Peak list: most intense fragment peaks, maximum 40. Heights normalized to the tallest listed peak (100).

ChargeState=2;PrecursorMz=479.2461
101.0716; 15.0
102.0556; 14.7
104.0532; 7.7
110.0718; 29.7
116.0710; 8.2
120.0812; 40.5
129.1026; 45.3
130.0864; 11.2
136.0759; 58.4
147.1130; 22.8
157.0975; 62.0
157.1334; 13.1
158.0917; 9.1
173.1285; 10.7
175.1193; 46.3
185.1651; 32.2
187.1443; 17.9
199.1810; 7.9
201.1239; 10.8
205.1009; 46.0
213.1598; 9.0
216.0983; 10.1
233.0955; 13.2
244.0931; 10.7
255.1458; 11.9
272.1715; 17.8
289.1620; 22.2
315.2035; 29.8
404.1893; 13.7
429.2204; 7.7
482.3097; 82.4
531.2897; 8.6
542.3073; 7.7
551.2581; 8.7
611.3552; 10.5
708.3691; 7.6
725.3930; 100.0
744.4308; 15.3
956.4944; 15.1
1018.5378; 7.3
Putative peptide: TMNEPLPR, probability 99%
Molecular formula: C40H68N12O13S
Theoretical neutral mass: 956.4750 Da
Mass error: +2.8 ppm
Intensity explained: 40%
Cleavages seen: 5 of 7
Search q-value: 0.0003
Precursor neutral mass: 956.478 Da
Fragment assignments:
mz,ion
102.0556,Imm-E
104.0532,Imm-M
158.0917,y_1-NH3+
175.1193,y_1+
205.1009,a_2+
233.0955,b_2+
255.1458,y_2-NH3+
272.1715,y_2+
482.3097,y_4+
611.3552,y_5+
708.3691,y_6-NH3+
725.3930,y_6+

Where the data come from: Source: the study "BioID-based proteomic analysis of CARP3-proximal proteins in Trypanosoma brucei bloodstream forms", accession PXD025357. Taxon: Trypanosoma brucei. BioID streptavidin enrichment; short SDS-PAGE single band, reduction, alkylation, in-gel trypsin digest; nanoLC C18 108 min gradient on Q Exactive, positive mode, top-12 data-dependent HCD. Enzyme: trypsin. Note that the instrument was Q Exactive. Fragment m/z values are singly charged equivalents where a charge could be assigned, and as recorded otherwise.